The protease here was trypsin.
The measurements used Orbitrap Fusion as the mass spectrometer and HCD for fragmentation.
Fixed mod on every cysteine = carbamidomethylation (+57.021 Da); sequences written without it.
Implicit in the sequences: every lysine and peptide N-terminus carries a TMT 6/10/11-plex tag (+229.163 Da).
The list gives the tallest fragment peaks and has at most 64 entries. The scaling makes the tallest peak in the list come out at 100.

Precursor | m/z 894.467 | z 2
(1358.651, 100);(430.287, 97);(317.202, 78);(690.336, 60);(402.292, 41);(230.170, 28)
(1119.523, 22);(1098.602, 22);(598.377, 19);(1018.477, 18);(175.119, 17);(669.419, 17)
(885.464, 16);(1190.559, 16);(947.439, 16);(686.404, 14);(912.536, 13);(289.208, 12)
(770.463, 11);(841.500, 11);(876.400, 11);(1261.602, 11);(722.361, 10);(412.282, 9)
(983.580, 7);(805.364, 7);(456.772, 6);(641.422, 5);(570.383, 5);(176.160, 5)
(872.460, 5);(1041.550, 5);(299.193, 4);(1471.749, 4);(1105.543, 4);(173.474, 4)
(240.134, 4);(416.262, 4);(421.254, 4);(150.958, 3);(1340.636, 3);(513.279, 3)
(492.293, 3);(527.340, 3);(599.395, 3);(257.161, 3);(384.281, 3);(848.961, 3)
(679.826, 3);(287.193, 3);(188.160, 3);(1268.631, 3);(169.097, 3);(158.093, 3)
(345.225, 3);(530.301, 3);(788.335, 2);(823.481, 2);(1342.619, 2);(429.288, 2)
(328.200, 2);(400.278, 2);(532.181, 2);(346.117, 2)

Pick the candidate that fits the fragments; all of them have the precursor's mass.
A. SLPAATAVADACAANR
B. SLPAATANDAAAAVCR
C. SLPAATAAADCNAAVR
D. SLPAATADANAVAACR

C, sequence SLPAATAAADCNAAVR. Looking at matched b and y ions, we get 16 for A, 16 for B, 24 for C and 16 for D.

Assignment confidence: 99%
Ion assignments:
y1-NH3: 158.093
PA internal: 169.097
y1: 175.119
intact tag: 230.170
PAA internal: 240.134
y2-NH3: 257.161
a1: 289.208
b1: 317.202
y3-NH3: 328.200
y3: 345.225
CNA internal: 346.117
a2: 402.292
y4: 416.262
b2: 430.287
y5-NH3: 513.279
b3: 527.340
y5: 530.301
a4: 570.383
b4: 598.377
a5: 641.422
b5: 669.419
y14++: 679.826
y6: 690.336
b6: 770.463
y7-NH3: 788.335
y7: 805.364
b7: 841.500
y8: 876.400
prec-H2O++: 885.464
b8: 912.536
y9: 947.439
b9: 983.580
y10: 1018.477
b10: 1098.602
y11: 1119.523
y12: 1190.559
y13: 1261.602
y14-H2O: 1340.636
y14: 1358.651